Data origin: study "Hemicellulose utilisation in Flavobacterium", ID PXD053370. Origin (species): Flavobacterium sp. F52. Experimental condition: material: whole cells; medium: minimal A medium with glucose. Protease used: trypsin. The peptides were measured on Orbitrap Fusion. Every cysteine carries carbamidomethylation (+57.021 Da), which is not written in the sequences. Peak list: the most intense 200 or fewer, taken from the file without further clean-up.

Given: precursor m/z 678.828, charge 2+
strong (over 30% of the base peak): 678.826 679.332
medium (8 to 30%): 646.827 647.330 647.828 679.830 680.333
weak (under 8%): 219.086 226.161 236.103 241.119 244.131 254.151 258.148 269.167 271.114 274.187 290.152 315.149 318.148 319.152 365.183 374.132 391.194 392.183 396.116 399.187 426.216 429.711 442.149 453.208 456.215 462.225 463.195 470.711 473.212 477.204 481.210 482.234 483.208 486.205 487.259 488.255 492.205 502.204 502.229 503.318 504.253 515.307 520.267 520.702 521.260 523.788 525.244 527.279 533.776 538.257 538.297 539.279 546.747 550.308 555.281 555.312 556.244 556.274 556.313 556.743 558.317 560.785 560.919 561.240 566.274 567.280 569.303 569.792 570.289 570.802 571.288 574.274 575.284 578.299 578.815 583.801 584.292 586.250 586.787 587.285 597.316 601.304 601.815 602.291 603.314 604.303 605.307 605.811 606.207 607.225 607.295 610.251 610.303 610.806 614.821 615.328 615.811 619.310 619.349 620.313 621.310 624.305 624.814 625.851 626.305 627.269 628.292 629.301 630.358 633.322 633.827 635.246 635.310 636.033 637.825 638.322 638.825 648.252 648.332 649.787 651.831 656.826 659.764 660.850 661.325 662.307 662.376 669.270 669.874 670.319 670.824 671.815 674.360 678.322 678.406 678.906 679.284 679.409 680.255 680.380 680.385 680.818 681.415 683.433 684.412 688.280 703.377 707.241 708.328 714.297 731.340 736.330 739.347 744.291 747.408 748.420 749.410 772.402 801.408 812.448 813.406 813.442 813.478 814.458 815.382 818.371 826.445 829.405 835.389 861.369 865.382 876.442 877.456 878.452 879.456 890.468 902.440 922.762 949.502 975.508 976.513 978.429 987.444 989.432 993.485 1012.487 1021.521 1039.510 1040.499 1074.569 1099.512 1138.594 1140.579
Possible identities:
  M[Oxidation]AVYEKPEM[Oxidation]VK	almost certain
Modifications: oxidation on M1 and oxidation on M9 | Chemical formula: C59H97N13O19S2 | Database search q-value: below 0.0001 | Measured neutral mass: 1355.641 Da | Order not fixed by the main ion series: E8-M9, V10-K11
Fragment matches: b3-CH4SO (254.151), a3 (290.152), b3 (318.148), b3 isotope (319.152), int(VYE) (392.183), b4-H2O (463.195), b4 (481.210), int(KPEM[Oxidation]) (502.229), y4-H2O (504.253), y8++ (520.267), y5-CH4SO (555.312), b9++ (556.244), y5-CH4SO isotope (556.313), y9-H2O++ (560.785), y9++ (569.792), y9++ isotope (570.289), y5-H2O (601.304), y5-NH3 (602.291), y10++ (605.307), y10++ isotope (605.811), b5 (610.251), y5 (619.310), y5 isotope (620.313), p-CH4SO++ (646.827), p-CH4SO++ isotope (647.330), p-CH4SO++ 2nd isotope (647.828), p-CH4SO++ 3rd isotope (648.332), p-NH3++ (670.319), p-NH3++ isotope (670.824), p++ (678.826), y6 (747.408), y7-CH4SO (812.448), b7-NH3 (818.371), b7 (835.389), y7 (876.442), y8-CH4SO (975.508), y8-CH4SO isotope (976.513), y8 (1039.510), y9 (1138.594)